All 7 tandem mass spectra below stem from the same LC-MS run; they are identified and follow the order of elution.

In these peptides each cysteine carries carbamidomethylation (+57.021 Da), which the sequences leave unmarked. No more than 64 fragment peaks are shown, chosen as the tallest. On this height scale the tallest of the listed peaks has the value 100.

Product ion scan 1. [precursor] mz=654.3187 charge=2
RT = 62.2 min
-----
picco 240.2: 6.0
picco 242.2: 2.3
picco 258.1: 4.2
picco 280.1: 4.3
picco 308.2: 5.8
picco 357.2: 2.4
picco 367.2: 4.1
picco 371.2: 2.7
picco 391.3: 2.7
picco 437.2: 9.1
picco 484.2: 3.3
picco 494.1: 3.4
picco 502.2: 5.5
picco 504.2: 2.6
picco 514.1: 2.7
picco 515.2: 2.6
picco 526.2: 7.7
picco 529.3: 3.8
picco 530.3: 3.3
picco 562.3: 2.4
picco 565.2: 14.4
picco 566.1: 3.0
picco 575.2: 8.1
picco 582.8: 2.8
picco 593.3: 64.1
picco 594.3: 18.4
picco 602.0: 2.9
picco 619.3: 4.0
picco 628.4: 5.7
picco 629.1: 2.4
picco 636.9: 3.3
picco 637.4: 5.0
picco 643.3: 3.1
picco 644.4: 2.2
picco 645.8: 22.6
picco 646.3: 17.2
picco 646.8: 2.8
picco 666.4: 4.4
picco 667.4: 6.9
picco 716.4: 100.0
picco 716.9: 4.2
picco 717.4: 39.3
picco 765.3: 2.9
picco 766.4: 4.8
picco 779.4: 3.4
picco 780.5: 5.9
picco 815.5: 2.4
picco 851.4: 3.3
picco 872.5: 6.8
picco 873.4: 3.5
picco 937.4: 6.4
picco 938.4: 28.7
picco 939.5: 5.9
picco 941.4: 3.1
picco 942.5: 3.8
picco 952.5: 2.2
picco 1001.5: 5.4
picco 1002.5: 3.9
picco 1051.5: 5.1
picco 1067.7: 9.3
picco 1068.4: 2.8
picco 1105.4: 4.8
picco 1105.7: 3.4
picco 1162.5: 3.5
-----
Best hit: GSILGDHNFYGK
Assignment confidence: 90%
Assignments: b(3)-H2O 240.2; b(3) 258.1; y(3) 367.2; b(4) 371.2; y(4) 514.1; y(5) 628.4; precursor-NH3^2 646.3; y(6) 765.3; y(8) 937.4; b(9) 941.4

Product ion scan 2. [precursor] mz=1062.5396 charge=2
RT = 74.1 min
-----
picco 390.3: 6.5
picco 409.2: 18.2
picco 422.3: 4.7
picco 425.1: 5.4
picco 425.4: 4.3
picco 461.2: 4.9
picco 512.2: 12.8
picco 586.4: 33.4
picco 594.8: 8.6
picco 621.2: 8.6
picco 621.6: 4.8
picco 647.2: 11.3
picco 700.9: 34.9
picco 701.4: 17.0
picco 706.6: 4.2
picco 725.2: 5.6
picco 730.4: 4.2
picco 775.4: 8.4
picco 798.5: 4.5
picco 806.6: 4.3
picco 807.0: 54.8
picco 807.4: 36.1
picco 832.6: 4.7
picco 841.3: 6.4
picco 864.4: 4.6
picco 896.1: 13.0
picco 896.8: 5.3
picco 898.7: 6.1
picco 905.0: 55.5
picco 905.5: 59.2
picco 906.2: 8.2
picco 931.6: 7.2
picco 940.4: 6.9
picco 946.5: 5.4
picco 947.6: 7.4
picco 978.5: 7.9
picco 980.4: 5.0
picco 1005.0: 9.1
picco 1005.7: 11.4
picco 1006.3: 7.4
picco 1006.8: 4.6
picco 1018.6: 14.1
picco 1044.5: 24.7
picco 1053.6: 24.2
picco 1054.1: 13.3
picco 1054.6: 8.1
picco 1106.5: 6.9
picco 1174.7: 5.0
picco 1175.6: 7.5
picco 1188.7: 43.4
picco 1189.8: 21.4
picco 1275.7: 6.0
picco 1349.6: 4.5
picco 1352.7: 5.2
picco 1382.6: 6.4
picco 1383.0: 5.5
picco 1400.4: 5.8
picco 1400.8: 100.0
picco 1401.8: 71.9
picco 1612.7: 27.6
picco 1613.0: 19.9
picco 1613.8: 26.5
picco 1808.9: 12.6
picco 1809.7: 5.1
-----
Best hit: DTVPVPDPDGLSGVKGEAGSVK
Assignment confidence: 99%
Assignments: y(4) 390.3; y(5) 461.2; b(5) 512.2; y(13)^2 594.8; y(7) 647.2; y(15)^2 700.9; y(8) 775.4; y(17)^2 807.0; y(19)-H2O^2 896.1; y(19)^2 905.0; y(10) 931.6; y(21)^2 1005.0; y(11) 1018.6; precursor-H2O^2 1053.6; b(11) 1106.5; b(12)-H2O 1175.6; y(13) 1188.7; y(13) 13C 1189.8; b(14) 1349.6; y(15)-H2O 1382.6; y(15) 1400.8; y(15) 13C 1401.8; y(17) 1612.7; y(19) 1808.9; y(19) 13C 1809.7

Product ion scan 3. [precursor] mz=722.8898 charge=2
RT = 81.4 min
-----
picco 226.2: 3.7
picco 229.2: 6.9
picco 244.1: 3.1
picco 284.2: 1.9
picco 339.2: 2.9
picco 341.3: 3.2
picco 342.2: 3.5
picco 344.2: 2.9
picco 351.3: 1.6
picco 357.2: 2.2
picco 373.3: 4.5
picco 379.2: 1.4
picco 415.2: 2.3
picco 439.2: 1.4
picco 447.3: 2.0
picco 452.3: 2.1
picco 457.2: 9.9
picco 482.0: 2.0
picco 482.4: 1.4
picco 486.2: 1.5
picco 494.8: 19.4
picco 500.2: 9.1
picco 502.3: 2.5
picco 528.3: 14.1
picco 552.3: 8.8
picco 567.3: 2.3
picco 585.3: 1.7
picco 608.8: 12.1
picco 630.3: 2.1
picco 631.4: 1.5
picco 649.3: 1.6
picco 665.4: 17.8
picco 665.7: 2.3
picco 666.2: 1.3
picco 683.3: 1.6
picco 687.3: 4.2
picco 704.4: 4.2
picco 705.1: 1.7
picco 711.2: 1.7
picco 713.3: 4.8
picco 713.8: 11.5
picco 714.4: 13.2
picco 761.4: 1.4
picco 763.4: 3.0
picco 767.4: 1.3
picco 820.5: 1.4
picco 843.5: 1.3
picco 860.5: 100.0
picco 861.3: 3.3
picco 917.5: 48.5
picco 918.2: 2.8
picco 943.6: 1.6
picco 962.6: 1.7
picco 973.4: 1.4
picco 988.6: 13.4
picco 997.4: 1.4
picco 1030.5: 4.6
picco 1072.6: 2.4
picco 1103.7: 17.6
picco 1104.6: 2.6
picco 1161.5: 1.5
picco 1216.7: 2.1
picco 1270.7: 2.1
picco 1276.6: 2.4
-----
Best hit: DLLDKPNFEVVR
Assignment confidence: 99%
Assignments: b(2) 229.2; b(3) 342.2; y(3) 373.3; b(4) 457.2; y(8)^2 494.8; y(4) 502.3; y(9)^2 552.3; b(5)-H2O 567.3; y(10)^2 608.8; b(6)-NH3 or y(11)^2 665.4; precursor-H2O^2 713.8; y(6) 763.4; y(7) 860.5; y(8) 988.6; b(9) 1072.6; y(9) 1103.7; y(9) 13C 1104.6; y(10) 1216.7; b(11) 1270.7

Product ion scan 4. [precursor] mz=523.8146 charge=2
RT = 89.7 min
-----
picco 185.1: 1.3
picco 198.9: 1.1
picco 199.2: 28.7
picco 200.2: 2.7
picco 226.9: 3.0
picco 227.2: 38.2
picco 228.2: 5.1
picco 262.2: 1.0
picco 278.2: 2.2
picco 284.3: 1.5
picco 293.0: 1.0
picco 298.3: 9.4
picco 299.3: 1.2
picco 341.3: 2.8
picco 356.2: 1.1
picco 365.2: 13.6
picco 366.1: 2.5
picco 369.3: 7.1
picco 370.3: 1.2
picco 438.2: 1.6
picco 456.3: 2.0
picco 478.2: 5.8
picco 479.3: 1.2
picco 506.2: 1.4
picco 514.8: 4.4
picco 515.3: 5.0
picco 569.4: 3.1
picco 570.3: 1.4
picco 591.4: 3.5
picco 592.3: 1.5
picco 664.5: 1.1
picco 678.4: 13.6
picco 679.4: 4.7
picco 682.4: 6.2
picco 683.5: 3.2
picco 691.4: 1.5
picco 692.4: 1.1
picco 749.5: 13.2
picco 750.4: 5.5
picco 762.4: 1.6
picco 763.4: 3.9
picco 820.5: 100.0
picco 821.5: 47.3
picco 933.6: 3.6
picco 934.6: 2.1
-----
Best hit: ILAASLLSMK
Assignment confidence: 99%
Assignments: a(2) 199.2; b(2) 227.2; y(2) 278.2; b(3) 298.3; a(4) 341.3; y(3) 365.2; y(3) 13C 366.1; b(4) 369.3; b(4) 13C 370.3; b(5) 456.3; y(4) 478.2; y(4) 13C 479.3; precursor-H2O^2 514.8; b(6) 569.4; b(6) 13C 570.3; y(5) 591.4; y(5) 13C 592.3; y(6) 678.4; y(6) 13C 679.4; b(7) 682.4; b(7) 13C 683.5; y(7) 749.5; y(7) 13C 750.4; y(8) 820.5; y(8) 13C 821.5; y(9) 933.6; y(9) 13C 934.6

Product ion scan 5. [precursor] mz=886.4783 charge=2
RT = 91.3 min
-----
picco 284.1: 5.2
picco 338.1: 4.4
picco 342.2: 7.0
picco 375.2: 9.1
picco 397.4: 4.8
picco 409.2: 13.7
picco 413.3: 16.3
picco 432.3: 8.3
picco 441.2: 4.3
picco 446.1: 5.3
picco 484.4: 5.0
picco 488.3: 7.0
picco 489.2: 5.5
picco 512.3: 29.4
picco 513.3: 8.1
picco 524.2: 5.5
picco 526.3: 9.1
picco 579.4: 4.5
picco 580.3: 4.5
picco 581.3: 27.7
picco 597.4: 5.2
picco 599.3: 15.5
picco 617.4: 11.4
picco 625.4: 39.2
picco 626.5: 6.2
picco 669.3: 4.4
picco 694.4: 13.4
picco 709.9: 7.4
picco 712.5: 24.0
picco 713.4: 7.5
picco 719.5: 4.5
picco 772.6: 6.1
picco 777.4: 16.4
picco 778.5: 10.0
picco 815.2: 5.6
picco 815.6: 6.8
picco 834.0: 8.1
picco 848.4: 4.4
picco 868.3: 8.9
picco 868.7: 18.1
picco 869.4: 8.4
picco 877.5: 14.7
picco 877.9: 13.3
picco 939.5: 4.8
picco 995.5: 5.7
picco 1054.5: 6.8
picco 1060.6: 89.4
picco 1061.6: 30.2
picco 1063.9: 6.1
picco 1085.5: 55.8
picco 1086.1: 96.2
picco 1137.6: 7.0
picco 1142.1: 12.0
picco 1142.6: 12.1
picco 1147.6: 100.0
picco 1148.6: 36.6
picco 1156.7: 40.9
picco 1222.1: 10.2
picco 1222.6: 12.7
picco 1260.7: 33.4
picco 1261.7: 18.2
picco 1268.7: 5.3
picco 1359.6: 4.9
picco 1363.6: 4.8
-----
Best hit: VEIAVISPDAPTGIAYR
Assignment confidence: 99%
Assignments: y(2) 338.1; b(3) 342.2; y(3) 409.2; b(4) 413.3; a(5) 484.4; b(5) 512.3; b(5) 13C 513.3; y(5) 579.4; a(6) 597.4; b(6) 625.4; b(6) 13C 626.5; b(7)-H2O 694.4; b(7) 712.5; b(7) 13C 713.4; y(15)^2 772.6; y(7) 777.4; y(7) 13C 778.5; y(8) 848.4; precursor-H2O^2 877.5; b(10) 995.5; y(10) 1060.6; y(10) 13C 1061.6; y(11) 1147.6; y(11) 13C 1148.6; y(12) 1260.7; y(12) 13C 1261.7; y(13) 1359.6

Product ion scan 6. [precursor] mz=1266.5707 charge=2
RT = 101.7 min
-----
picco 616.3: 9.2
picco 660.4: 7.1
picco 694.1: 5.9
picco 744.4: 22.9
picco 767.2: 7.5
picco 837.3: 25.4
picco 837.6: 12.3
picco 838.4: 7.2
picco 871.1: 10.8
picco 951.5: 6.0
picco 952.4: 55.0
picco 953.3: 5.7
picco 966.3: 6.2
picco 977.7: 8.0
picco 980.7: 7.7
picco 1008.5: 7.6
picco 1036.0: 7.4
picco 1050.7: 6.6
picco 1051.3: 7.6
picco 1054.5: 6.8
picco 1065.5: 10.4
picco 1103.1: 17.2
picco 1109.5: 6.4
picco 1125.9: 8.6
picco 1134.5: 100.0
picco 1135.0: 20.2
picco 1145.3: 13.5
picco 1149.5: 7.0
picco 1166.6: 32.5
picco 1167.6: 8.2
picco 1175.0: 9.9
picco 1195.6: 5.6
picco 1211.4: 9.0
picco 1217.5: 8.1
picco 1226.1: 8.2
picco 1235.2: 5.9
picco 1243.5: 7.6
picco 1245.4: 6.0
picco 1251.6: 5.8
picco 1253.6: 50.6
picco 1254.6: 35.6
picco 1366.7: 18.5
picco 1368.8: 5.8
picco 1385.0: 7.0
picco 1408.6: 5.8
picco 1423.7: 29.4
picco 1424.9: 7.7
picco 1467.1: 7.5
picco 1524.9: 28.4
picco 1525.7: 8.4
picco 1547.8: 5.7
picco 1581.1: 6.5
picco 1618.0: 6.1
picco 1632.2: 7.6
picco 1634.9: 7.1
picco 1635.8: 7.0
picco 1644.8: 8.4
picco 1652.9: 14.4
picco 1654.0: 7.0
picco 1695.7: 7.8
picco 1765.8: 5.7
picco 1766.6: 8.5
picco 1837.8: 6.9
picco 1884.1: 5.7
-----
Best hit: TYPEEM[+15.9949]IQTGISTIDCMNSVAR
Assignment confidence: 99%
Assignments: y(6)-NH3 660.4; b(6) 767.2; y(7) 837.3; y(8) 952.4; y(8) 13C 953.3; b(8) 1008.5; y(9) 1065.5; b(9) 1109.5; y(20)^2 1134.5; b(10)-NH3 1149.5; y(10) or b(10) 1166.6; a(11) 1251.6; y(11) 1253.6; y(11) 13C 1254.6; y(12) 1366.7; y(13) 1423.7; y(14) 1524.9; y(14) 13C 1525.7; y(15)-H2O 1634.9; y(15) 1652.9; y(15) 13C 1654.0; b(15) 1695.7; y(16) 1765.8; b(16)-H2O 1837.8

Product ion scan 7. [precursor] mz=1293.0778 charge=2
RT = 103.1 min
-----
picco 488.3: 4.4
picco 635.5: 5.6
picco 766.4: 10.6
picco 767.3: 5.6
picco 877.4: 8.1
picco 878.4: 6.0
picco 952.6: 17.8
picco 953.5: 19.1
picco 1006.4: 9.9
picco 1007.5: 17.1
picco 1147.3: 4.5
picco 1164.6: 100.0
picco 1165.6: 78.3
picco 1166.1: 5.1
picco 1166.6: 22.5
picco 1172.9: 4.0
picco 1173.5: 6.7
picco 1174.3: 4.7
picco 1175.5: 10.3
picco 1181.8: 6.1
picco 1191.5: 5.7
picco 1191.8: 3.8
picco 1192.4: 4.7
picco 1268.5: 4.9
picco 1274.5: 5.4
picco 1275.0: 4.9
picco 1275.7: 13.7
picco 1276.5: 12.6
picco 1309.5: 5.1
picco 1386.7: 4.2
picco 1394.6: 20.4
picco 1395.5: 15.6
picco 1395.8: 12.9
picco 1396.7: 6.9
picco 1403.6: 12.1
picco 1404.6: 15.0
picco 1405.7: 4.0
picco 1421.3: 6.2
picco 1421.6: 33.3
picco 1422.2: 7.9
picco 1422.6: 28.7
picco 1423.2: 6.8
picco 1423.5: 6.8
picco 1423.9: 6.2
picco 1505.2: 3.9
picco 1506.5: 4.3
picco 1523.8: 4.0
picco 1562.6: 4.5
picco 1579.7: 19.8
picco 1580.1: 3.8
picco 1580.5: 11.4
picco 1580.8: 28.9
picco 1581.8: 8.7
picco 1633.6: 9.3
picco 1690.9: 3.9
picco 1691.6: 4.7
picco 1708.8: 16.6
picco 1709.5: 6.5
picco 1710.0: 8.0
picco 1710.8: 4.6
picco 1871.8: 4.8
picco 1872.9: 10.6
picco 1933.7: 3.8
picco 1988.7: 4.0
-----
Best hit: LQLDEDYEGQTEPDGEMFLVEK
Assignment confidence: 99%
Assignments: y(4) 488.3; y(5) 635.5; y(6) 766.4; y(6) 13C 767.3; b(7) or y(7)-H2O 877.4; y(8) 952.6; b(8) 1006.4; y(10) 1164.6; y(10) 13C 1165.6; b(10)-H2O 1173.5; b(10) 1191.5; b(11)-H2O 1274.5; y(12) 1394.6; y(12) 13C 1395.5; b(12)-H2O 1403.6; b(12)-NH3 1404.6; b(12)-NH3 13C 1405.7; b(12) 1421.6; y(14) 1579.7; b(14) 1633.6; y(15) 1708.8; y(16) 1871.8; b(17)-NH3 1933.7

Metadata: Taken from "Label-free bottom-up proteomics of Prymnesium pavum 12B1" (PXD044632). This sample is of Prymnesium parvum origin. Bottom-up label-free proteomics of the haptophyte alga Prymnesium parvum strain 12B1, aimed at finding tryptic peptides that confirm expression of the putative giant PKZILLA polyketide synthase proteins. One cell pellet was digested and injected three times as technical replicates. Lyophilized cells lysed in urea/SDS buffer, sonicated, reduced (DTT), alkylated (IAA), trypsin digested; nanoLC C18 (150 mm) 183-min gradient, Orbitrap Fusion positive mode, data-dependent HCD with ion-trap MS2. Recorded for this sample: strain: 12B1; material: lyophilized cell pellet; extract: tryptic peptides (urea/SDS lysate). Cleavage enzyme: trypsin. Instrument: Orbitrap Fusion, CID. Fragment tolerance: 0.5 m/z.